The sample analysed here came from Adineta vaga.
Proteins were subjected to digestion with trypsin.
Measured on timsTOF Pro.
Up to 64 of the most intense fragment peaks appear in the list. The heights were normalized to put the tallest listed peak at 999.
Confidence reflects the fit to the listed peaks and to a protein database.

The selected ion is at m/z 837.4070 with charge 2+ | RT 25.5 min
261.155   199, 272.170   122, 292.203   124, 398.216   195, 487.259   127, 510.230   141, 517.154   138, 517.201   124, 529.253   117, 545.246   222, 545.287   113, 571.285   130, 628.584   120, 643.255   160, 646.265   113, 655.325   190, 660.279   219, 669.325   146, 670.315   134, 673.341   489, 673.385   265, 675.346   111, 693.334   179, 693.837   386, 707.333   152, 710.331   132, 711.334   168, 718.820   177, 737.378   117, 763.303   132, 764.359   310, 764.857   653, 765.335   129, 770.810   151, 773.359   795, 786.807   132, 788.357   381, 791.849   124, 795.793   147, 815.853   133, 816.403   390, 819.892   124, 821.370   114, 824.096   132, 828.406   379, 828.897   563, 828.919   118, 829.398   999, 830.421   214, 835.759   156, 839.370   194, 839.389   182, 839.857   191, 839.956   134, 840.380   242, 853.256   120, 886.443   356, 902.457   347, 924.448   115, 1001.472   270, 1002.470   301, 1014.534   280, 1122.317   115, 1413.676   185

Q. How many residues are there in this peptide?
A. It contains 13 residues.

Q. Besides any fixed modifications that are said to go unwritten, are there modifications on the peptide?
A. Yes. What should be reported: carbamidomethylation on C3.

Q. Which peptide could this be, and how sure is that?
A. KQC[Carbamidomethyl]QDIIDQFHNK
Conf.: 0.99

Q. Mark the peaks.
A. {"y(2)": 261.155, "y(3)": 398.216, "y(4)": 545.287, "y(5)": 673.341, "y(6)": 788.357, "y(8)": 1014.534, "b(4)": 545.246, "b(5)": 660.279, "b(6)": 773.359, "b(7)": 886.443, "b(8)": 1001.472, "b(11)": 1413.676, "b(11)(2+)": 707.333, "b(12)(2+)": 764.359, "y(12)-17(2+)": 764.857, "b(5)-17": 643.255, "parent-18(2+)": 828.406, "parent-17(2+)": 828.897, "parent-17(2+) 13C": 829.398, "b(8) 13C": 1002.470}